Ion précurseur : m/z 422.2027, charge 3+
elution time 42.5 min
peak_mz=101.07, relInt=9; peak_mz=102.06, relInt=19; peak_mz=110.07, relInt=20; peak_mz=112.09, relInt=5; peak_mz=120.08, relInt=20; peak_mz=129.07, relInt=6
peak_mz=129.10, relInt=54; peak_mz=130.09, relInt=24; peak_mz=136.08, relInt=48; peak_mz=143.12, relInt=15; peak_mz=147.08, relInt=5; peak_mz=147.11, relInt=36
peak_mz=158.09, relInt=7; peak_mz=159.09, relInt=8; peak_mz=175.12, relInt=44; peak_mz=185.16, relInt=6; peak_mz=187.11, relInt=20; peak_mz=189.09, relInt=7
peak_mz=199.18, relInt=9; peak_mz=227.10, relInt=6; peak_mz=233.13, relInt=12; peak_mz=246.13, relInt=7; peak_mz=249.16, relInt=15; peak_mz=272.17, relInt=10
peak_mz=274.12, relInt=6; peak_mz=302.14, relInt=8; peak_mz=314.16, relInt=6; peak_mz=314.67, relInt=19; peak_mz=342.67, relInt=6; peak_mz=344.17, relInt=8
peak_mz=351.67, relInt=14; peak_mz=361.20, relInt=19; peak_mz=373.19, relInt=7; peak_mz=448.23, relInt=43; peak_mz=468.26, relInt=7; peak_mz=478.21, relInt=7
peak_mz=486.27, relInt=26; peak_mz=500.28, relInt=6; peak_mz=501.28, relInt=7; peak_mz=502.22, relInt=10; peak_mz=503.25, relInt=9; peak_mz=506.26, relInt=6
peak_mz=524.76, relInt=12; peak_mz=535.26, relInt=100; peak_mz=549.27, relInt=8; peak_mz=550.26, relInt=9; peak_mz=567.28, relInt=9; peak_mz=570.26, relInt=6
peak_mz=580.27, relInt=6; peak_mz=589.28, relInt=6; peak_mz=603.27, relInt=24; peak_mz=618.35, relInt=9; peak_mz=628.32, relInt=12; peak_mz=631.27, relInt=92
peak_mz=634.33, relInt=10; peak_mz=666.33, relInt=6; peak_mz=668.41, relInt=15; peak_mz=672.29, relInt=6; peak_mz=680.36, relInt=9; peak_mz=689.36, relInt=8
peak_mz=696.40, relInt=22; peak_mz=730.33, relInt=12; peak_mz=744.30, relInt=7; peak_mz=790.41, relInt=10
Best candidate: SEREEVSSWR
Match probability: 0.99
Elemental formula: C52H81N17O20 | Calculated mass: 1263.5844 Da | Share of listed intensity explained: 43% | Backbone bonds with an ion: 9 of 9 | Protein: Eukaryotic translation initiation factor 3 subunit A (EIF3A, Q14152) | Position in protein: 1302-1311 | Protein's organism: Homo sapiens | Precursor neutral mass: 1263.586 Da | Residues the ladder does not order: none
Matched peaks: 102.06 [imm. E], 112.09 [imm. R-NH3], 158.09 [y1-NH3], 159.09 [imm. W], 175.12 [y1], 189.09 [a2], 344.17 [y2-NH3], 361.20 [y2], 373.19 [b3], 448.23 [y3], 502.22 [b4], 524.76 [y8++], 535.26 [y4], 580.27 [y9-H2O++], 589.28 [y9++], 603.27 [a5], 631.27 [b5], 634.33 [y5], 730.33 [b6]

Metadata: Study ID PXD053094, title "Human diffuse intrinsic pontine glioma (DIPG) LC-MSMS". Source organism: Homo sapiens. Experimental condition: material: anti-Flag immunoprecipitate from whole-cell lysate; extract: Flag affinity pull-down, SDS-PAGE gel bands. Proteins were digested with trypsin. Instrument = Q Exactive HF; fragmentation = HCD.